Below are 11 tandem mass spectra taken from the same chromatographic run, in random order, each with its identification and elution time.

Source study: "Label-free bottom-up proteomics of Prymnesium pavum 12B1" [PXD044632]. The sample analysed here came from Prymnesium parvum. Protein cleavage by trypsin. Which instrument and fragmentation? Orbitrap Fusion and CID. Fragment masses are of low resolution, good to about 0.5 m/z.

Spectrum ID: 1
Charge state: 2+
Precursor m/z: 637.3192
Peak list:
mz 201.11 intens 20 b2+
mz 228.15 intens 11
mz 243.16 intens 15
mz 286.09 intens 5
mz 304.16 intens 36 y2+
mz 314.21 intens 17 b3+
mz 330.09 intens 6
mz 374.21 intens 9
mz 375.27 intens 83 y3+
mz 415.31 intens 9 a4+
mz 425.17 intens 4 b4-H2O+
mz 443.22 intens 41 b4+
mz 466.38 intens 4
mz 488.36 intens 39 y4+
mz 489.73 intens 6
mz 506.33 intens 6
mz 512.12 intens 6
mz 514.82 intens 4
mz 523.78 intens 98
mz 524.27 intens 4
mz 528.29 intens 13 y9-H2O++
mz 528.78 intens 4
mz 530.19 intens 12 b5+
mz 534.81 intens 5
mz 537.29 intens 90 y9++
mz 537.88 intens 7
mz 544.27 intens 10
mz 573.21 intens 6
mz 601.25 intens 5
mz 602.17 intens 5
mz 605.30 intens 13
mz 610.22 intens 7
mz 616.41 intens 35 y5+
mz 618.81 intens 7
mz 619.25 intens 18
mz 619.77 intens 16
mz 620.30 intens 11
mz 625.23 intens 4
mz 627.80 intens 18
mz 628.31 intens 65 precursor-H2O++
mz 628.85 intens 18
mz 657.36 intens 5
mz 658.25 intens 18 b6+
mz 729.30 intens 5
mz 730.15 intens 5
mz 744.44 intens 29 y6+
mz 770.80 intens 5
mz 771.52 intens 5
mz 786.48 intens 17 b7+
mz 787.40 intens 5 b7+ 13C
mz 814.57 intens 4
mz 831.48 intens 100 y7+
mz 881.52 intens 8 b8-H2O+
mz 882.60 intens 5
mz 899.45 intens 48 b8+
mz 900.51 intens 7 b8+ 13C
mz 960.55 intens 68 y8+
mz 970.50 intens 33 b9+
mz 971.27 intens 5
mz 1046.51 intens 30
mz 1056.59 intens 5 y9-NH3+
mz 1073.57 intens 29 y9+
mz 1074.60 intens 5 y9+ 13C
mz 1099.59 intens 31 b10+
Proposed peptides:
  AELESQQLAER [firm, 99%]
Eluted at 41.7 min

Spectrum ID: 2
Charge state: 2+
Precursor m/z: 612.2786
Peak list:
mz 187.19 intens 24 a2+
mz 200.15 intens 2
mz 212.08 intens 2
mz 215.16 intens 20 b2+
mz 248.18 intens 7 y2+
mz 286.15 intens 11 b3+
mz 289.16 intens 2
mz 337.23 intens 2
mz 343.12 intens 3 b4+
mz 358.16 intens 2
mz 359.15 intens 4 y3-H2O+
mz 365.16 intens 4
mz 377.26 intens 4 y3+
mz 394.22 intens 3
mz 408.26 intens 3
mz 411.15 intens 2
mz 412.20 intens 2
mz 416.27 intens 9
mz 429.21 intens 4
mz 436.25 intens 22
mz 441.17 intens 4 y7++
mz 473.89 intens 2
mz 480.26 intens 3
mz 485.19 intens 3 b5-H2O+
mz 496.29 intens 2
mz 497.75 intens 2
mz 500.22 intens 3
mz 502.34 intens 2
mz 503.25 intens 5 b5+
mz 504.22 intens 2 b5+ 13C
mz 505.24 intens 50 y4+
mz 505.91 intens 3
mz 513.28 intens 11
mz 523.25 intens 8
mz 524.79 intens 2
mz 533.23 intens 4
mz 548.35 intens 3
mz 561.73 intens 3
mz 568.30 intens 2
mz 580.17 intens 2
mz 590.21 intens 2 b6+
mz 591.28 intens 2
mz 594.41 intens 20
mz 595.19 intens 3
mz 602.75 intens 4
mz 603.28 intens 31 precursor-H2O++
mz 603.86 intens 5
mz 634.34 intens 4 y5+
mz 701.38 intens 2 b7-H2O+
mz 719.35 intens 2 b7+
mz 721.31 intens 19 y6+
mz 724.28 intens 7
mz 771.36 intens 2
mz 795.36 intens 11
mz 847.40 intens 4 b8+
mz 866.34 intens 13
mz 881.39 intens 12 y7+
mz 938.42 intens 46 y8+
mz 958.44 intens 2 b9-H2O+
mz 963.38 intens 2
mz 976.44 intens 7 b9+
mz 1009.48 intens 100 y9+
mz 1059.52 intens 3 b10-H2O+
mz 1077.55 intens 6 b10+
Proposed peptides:
  TLAGC[Carbamidomethyl]SEQETK [firm, 99%]
Eluted at 17.5 min

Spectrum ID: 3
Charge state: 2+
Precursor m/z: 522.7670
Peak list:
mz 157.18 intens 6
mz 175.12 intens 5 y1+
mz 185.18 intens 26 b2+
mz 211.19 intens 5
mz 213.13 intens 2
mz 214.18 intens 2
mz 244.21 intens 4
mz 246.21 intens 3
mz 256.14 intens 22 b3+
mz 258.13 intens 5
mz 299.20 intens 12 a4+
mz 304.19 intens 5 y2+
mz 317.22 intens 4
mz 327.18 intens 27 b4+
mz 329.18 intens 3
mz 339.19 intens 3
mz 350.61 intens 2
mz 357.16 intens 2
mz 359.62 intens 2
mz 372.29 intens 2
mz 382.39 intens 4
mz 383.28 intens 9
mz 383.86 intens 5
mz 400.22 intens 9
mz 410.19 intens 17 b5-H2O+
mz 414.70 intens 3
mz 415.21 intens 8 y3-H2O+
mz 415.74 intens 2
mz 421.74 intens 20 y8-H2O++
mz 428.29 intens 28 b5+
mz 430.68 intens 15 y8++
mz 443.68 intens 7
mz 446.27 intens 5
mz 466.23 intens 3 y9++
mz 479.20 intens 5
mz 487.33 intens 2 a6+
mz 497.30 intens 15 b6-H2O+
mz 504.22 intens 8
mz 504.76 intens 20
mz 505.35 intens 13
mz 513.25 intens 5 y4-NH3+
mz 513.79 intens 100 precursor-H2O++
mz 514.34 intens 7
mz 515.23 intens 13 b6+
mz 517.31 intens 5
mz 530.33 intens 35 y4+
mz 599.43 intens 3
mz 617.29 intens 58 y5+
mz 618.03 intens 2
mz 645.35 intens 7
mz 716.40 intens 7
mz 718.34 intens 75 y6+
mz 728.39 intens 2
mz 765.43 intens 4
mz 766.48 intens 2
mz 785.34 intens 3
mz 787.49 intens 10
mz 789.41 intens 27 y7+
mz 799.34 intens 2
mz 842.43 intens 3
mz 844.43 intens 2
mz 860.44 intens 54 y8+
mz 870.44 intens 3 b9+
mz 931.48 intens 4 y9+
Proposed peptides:
  LAAATSPEER [firm, 99%]
Eluted at 21.2 min

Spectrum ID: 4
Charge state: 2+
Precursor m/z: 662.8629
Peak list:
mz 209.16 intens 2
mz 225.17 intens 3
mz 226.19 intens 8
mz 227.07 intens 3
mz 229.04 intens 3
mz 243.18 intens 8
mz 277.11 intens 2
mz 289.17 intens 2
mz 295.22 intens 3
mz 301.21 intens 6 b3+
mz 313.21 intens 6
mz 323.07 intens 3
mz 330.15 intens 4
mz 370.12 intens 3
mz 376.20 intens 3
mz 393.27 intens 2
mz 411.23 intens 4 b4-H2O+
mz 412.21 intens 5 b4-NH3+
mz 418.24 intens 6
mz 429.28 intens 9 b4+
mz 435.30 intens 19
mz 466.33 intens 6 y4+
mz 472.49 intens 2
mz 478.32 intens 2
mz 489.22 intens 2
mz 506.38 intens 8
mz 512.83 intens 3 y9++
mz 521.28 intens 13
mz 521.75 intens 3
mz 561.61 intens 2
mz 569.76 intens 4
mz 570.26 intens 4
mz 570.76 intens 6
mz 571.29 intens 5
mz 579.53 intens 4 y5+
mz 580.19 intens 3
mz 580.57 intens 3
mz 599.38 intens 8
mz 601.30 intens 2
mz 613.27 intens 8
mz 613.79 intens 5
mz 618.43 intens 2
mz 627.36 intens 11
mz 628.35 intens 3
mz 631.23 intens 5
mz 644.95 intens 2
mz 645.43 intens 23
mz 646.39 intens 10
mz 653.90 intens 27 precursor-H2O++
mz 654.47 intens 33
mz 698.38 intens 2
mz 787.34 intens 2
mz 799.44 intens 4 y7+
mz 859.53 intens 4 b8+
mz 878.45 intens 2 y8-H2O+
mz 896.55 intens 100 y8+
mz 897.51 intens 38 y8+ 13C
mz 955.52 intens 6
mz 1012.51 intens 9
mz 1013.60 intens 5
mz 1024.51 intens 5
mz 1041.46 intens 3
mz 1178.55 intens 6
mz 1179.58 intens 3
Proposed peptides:
  VSNKPGYITFAK [firm, 99%]
Eluted at 47.2 min

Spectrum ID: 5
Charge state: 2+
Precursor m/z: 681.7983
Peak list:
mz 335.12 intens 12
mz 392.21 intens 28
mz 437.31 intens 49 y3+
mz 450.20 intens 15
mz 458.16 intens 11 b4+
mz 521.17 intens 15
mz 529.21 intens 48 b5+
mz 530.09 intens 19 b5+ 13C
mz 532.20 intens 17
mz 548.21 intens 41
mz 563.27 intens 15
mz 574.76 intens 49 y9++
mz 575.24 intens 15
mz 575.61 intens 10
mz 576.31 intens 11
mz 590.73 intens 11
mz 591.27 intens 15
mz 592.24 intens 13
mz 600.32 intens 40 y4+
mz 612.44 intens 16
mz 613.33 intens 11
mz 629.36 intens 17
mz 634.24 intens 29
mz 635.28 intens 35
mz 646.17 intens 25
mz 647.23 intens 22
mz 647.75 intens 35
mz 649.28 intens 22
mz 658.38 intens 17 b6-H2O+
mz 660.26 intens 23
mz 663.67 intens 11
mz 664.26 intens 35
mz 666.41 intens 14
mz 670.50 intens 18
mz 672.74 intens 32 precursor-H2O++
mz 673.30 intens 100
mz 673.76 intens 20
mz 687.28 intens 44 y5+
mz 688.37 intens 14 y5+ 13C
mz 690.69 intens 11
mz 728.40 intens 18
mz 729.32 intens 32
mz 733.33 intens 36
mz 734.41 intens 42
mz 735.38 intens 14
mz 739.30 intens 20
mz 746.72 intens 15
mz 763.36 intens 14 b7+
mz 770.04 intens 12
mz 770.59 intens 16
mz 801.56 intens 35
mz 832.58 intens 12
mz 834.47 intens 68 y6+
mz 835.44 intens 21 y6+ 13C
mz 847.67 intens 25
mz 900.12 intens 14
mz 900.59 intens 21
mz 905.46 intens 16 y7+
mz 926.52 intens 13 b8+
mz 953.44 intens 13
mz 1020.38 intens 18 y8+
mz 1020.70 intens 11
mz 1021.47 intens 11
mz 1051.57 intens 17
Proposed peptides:
  DVQDAFSYFDR [firm, 99%]
Eluted at 100.8 min

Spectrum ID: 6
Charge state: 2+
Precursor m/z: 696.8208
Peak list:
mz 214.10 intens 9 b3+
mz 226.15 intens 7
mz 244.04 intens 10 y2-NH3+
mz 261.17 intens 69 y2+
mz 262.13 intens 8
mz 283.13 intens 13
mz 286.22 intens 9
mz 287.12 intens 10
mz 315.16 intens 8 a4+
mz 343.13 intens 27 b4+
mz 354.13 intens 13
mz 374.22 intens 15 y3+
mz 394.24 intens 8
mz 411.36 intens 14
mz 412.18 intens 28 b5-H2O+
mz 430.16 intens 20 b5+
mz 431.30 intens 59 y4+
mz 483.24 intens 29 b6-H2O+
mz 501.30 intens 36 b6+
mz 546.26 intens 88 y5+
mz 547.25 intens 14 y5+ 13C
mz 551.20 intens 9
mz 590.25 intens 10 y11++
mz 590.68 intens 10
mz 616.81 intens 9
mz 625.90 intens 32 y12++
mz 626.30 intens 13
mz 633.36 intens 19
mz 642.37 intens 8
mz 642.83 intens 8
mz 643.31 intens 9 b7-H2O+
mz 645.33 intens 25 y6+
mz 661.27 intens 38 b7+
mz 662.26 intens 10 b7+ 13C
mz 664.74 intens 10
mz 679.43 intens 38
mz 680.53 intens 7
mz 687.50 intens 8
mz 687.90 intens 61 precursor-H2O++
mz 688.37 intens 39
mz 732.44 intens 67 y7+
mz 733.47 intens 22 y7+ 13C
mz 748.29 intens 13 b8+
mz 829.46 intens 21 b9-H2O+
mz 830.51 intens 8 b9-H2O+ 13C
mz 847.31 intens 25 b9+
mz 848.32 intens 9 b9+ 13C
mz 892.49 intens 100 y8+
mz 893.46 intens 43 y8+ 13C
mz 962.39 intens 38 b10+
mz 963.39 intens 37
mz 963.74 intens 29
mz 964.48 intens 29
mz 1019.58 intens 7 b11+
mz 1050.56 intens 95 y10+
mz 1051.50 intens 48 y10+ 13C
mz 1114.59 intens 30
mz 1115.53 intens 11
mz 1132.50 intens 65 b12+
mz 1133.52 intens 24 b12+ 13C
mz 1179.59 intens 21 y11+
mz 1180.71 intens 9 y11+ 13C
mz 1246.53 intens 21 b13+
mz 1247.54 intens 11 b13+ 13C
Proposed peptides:
  AAAESAC[Carbamidomethyl]SVDGINK [firm, 99%]
Eluted at 35.4 min

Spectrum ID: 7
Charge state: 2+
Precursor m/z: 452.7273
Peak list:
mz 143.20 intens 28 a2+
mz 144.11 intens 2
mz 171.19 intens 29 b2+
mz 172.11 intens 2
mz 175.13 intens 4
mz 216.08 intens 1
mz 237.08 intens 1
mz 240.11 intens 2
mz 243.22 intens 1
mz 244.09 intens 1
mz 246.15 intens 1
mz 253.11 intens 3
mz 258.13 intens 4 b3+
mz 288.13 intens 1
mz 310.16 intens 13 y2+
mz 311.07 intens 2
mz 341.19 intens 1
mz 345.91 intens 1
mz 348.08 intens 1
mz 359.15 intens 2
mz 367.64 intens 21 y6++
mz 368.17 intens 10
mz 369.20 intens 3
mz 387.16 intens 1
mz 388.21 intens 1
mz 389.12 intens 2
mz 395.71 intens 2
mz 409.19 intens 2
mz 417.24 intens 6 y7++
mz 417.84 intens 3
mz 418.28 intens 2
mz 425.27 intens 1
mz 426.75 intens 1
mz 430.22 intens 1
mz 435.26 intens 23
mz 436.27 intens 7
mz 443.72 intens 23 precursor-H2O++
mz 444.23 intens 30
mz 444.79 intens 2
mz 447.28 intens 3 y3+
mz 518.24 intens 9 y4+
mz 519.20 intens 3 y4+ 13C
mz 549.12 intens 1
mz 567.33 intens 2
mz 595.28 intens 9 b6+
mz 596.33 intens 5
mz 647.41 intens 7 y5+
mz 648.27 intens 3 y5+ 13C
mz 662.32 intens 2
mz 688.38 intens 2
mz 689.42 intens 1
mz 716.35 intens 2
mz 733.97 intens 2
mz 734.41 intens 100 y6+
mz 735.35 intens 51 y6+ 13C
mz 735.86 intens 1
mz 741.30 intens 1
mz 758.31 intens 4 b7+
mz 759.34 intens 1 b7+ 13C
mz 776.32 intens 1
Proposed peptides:
  AVSEAHYK [firm, 99%]
Eluted at 4.4 min

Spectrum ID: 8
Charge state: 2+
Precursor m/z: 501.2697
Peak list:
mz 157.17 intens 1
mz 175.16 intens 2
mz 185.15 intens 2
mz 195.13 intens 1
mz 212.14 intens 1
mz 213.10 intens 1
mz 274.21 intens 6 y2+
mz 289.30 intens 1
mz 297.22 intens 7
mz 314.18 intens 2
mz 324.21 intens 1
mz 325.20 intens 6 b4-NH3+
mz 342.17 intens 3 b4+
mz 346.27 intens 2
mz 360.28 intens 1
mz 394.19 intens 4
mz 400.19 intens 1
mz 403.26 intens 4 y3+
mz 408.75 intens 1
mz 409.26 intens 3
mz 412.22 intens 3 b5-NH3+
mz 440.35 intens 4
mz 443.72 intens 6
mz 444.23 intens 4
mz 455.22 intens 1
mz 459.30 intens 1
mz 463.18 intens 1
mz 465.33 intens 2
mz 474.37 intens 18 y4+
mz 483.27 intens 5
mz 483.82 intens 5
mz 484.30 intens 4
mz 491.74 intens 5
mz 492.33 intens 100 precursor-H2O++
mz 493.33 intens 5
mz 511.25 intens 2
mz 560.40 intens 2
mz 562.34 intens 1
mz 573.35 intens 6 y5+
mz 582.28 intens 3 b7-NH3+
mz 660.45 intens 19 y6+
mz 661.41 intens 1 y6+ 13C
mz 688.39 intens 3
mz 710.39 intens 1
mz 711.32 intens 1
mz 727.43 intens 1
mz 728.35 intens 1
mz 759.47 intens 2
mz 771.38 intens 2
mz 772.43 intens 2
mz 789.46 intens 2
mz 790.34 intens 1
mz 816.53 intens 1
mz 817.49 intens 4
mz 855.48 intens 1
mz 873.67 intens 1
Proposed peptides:
  QGGVSVAEVR [firm, 99%]
Eluted at 34.5 min

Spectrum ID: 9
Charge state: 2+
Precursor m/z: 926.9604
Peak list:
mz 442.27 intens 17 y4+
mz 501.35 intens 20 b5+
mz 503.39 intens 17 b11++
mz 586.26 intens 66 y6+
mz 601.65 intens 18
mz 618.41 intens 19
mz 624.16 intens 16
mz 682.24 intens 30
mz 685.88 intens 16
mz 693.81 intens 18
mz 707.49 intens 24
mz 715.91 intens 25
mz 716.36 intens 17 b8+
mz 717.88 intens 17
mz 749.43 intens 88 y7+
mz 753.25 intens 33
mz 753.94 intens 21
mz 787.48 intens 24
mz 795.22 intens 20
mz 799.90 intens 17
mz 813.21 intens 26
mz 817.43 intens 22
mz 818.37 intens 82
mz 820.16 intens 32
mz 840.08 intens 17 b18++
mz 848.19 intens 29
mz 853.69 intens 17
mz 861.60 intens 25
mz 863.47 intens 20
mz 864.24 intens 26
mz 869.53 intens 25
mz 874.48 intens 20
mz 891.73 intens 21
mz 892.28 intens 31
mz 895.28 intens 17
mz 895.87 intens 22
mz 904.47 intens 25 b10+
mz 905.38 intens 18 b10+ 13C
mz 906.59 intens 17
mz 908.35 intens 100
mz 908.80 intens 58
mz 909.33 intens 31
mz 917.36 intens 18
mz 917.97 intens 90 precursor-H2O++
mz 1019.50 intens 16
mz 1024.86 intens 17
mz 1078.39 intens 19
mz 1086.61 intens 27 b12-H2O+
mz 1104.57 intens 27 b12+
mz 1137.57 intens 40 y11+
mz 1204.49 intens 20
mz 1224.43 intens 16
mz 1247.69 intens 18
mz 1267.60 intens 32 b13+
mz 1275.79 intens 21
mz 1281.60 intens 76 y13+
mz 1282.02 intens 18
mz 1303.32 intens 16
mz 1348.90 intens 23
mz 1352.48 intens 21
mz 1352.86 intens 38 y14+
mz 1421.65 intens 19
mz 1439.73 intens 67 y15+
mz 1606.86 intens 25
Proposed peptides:
  KADVSAGSGMTVYGSPLGR [firm, 99%]
Eluted at 65.0 min

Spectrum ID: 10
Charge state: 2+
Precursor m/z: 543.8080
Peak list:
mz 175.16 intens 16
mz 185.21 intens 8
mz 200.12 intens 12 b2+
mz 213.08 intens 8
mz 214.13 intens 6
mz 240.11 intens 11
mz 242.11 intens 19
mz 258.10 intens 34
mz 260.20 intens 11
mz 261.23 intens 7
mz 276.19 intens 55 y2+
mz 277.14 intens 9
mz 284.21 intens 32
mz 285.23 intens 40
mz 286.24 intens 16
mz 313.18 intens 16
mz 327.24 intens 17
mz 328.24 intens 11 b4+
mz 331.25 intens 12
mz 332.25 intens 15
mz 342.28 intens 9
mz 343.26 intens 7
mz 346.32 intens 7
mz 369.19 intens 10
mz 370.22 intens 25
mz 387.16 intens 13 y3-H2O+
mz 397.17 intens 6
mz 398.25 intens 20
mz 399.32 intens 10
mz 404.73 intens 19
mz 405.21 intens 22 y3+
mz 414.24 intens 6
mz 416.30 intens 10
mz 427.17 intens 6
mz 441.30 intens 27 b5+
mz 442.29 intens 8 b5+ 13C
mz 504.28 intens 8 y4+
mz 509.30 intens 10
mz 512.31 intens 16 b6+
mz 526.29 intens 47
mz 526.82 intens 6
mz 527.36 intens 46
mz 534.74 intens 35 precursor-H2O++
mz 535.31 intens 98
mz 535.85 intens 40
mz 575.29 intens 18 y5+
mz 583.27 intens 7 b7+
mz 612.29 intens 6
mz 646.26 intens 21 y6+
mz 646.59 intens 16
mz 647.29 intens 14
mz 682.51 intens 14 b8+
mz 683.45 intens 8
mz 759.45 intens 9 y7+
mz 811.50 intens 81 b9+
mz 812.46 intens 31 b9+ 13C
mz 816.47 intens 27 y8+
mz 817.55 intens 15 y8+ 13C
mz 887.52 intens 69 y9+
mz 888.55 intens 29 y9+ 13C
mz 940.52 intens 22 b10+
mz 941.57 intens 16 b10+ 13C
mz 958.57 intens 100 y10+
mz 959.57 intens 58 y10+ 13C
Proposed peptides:
  KAAGLAAVEEK [firm, 99%]
Eluted at 22.8 min

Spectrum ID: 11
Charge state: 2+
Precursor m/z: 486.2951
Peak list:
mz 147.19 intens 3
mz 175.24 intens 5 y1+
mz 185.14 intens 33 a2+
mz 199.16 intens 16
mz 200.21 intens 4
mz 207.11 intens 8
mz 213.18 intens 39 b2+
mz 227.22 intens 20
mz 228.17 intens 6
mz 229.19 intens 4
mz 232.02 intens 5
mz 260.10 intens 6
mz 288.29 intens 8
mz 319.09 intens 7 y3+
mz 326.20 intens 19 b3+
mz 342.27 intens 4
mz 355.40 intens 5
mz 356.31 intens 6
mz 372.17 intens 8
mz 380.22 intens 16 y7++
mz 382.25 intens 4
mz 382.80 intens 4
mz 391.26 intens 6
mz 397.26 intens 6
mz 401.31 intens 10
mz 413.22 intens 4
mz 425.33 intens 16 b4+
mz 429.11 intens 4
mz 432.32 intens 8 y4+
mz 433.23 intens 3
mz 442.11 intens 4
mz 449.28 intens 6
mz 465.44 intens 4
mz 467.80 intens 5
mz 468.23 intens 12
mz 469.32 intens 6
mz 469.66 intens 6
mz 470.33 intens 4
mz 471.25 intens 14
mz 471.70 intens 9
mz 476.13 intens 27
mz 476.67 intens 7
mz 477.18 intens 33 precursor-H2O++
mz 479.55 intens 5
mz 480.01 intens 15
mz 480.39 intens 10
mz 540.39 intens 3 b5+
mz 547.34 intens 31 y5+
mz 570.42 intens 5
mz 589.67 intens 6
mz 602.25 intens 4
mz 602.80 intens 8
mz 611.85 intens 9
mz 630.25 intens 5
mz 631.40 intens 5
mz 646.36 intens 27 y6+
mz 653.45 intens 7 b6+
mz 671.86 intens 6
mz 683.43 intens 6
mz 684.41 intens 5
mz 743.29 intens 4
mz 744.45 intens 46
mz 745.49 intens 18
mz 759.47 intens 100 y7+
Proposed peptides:
  LVLVDLSGR [firm, 99%]
Eluted at 81.5 min